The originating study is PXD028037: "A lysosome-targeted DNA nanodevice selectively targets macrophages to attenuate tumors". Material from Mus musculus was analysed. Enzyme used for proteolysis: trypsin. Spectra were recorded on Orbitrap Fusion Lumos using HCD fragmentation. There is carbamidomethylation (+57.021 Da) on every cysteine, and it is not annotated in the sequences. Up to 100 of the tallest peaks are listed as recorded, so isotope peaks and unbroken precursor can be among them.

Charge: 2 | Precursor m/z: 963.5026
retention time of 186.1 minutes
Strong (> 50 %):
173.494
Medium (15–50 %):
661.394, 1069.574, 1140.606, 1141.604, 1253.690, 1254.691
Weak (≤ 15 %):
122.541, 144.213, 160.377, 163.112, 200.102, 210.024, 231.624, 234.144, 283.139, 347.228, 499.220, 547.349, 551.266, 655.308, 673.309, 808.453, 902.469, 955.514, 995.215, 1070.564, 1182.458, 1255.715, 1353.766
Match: AGATSEGVLANFFNSLLSK - 0.99
PTMs: none
Theoretical neutral mass: 1924.9894 Da
Precursor mass error: +0.6 ppm
Protein: Cytoplasmic dynein 1 light intermediate chain 1 (Dync1li1, Q8R1Q8)
Location: 436-454
Taxon: Mus musculus
Order taken from the database: A1-A3, T4-V8, S15-L16, S18-K19
Labelled peaks:
y2+	234.144
y3+	347.228
y5+	547.349
y6+	661.394
y7+	808.453
y8+	955.514
y9+	1069.574
y10+	1140.606
y11+	1253.690
b3+	200.102
b8+	673.309
b4-H2O+	283.139
b6-H2O+	499.220
b8-H2O+	655.308
y10+ isotope	1141.604
y11+ isotope	1254.691